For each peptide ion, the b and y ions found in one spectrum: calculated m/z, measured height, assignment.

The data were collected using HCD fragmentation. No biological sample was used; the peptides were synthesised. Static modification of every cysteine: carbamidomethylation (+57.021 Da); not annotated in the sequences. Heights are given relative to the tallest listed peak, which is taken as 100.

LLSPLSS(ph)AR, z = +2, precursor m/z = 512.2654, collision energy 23
175.1190	2	y1+
227.1754	70	b2+
246.1561	4	y2+
307.1389	2	y5++
314.2074	43	b3+
355.6653	43	y6++
399.1813	89	y7++
413.1544	2	y3+
455.7233	4	y8++
500.1865	6	y4+
524.3442	1	b5+
613.2705	8	y5+
710.3233	74	y6+
797.3553	100	y7+
910.4394	8	y8+

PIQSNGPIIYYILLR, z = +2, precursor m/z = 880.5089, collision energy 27
175.1190	20	y1+
211.1441	46	b2+
288.2030	14	y2+
339.2027	82	b3+
401.2871	26	y3+
426.2347	22	b4+
514.3712	10	y4+
540.2776	23	b5+
582.3630	5	y9++
597.2991	17	b6+
677.4344	29	y5+
775.4405	39	y13++
807.4359	6	b8+
831.9825	6	y14++
840.4978	75	y6+
920.5200	12	b9+
953.5818	41	y7+
1066.6659	6	y8+
1083.5834	7	b10+
1163.7188	83	y9+
1220.7401	97	y10+
1334.7831	44	y11+
1359.7307	3	b12+
1421.8151	100	y12+
1472.8148	3	b13+
1549.8737	30	y13+
1662.9578	4	y14+

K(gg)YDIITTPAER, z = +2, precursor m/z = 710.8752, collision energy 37
175.1190	32	y1+
304.1616	3	y2+
406.2085	9	b2+
472.2514	37	y4+
521.2354	22	b3+
573.2991	17	y5+
634.3195	9	b4+
674.3468	63	y6+
787.4308	84	y7+
900.5149	51	y8+
1015.5419	100	y9+
1178.6052	39	y10+

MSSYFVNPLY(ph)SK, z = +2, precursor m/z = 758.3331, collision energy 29
147.1128	5	y1+
219.0798	15	b2+
234.1448	13	y2+
306.1118	10	b3+
469.1751	5	b4+
477.1745	24	y3+
524.2491	5	y8++
590.2585	5	y4+
605.7808	2	y9++
616.2435	5	b5+
687.3113	100	y5+
715.3120	9	b6+
801.3542	91	y6+
900.4227	64	y7+
1047.4911	64	y8+
1210.5544	20	y9+
1297.5864	22	y10+
1384.6184	12	y11+

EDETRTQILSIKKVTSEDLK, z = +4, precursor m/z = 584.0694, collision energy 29
147.1128	33	y1+
245.0768	9	b2+
260.1969	91	y2+
375.2238	4	y3+
416.5784	5	y11+++
430.6909	5	b7++
454.2730	15	y12+++
460.2584	4	y8++
487.2329	4	b8++
491.9677	5	y13+++
504.2664	2	y4+
524.3058	13	y9++
568.3365	5	y15+++
580.8479	9	y10++
591.2985	9	y5+
610.6704	4	b16+++
620.3702	16	y16+++
624.3639	100	y11++
654.0527	27	y17+++
680.9059	95	y12++
692.0269	22	b18+++
692.3461	44	y6+
697.0670	44	y18+++
729.7216	7	b19+++
735.4092	24	y19+++
737.4480	35	y13++
791.4146	15	y7+
801.4772	5	y14++
852.0011	4	y15++
860.3745	5	b7+
915.5020	4	b16++
919.5095	9	y8+
973.4585	4	b8+

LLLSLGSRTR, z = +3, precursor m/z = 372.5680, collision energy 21
227.1754	7	b2+
345.2063	1	y6++
388.7223	12	y7++
445.2643	100	y8++
501.8064	25	y9++